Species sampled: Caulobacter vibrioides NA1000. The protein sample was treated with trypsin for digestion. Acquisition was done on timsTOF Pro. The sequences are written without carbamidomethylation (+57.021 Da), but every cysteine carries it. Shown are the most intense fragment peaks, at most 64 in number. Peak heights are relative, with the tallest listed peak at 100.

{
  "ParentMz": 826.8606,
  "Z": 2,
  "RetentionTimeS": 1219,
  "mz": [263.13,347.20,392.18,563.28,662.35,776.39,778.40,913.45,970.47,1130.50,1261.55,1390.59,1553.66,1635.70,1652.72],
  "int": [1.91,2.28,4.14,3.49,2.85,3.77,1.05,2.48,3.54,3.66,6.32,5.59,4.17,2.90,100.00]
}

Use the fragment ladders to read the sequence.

The precursor sits at m/z 826.8606 with charge 2+, so the neutral mass is 1651.707 Da.

y ions: C-terminus first, starting mass water plus a proton (19.018):
y ion 347.20: +328.18 = residues not identified by this step
y ion 563.28: +216.08 = a gap that fits D + T, or E + S (order open)
y ion 662.35: +99.07 = V
y ion 776.39: +114.04 = N
y ion 913.45: +137.06 = H
y ion 970.47: +57.02 = G
y ion 1130.50: +160.03 = C(+57.02)
y ion 1261.55: +131.05 = M
y ion 1390.59: +129.04 = E
y ion 1553.66: +163.07 = Y
The gap from the last y ion to the whole peptide (MH+) is 99.05, which corresponds to V

These steps get as far as VYEMCGHNV[216.08][328.18], leaving the gaps open.

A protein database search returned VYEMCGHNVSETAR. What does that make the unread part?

216.08 = SE (calculated 216.075)
328.18 = TAR (calculated 328.186)
The peptide's calculated mass is 1651.708 Da.

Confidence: firm, 99%
Annotation:
y3	347.20
b3	392.18
y5	563.28
y6	662.35
y7	776.39
y8	913.45
y9	970.47
y10	1130.50
y11	1261.55
y12	1390.59
y13	1553.66
precursor	1652.72